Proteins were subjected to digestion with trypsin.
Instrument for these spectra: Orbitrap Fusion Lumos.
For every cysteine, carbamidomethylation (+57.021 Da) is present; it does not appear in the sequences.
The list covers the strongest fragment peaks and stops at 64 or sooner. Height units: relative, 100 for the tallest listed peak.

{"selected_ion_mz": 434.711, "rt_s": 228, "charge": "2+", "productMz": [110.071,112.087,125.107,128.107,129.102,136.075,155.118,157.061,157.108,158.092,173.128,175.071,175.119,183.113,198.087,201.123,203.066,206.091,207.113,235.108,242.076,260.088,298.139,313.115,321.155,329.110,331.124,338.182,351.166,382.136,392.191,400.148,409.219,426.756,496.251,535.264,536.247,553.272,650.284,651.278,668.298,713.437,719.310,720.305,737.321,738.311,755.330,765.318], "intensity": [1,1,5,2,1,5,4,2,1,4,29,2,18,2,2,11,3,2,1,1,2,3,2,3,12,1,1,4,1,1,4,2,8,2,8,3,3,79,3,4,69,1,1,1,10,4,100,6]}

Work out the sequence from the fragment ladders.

Precursor m/z 434.711, charge 2+, neutral mass 867.407 Da.

y series read C-terminus first; origin at water plus a proton (19.018):
y1 175.119: +156.101 = R
y2 338.182: +163.063 = Y
y3 409.219: +71.037 = A
y4 496.251: +87.032 = S
y5 553.272: +57.021 = G
y6 668.298: +115.026 = D
y7 755.330: +87.032 = S
Delta mass, final y ion to intact peptide (MH+): 113.08 = L/I

The sequence assigned to this spectrum is LSDGSAYR, and its computed mass is 867.409 Da. Telling L from I takes more than these masses.

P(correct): 0.99
Fragment ions: y1 at 175.12, y2 at 338.18, y3 at 409.22, y4 at 496.25, y5 at 553.27, y6 at 668.30, y7 at 755.33, b2 at 201.12, y1-H2O at 157.11, y1-NH3 at 158.09, y2-NH3 at 321.16, y3-NH3 at 392.19, y5-H2O at 535.26, y5-NH3 at 536.25, y6-H2O at 650.28, y6-NH3 at 651.28, y7-H2O at 737.32, y7-NH3 at 738.31, b2-H2O at 183.11, b3-H2O at 298.14, a2 at 173.13, internal-SD-CO at 175.07, internal-SD at 203.07, internal-AY-CO at 207.11, internal-AY at 235.11, internal-SDG-H2O at 242.08, internal-SDG at 260.09, internal-DGSA at 331.12, imm R-NH3 at 112.09, imm Y at 136.08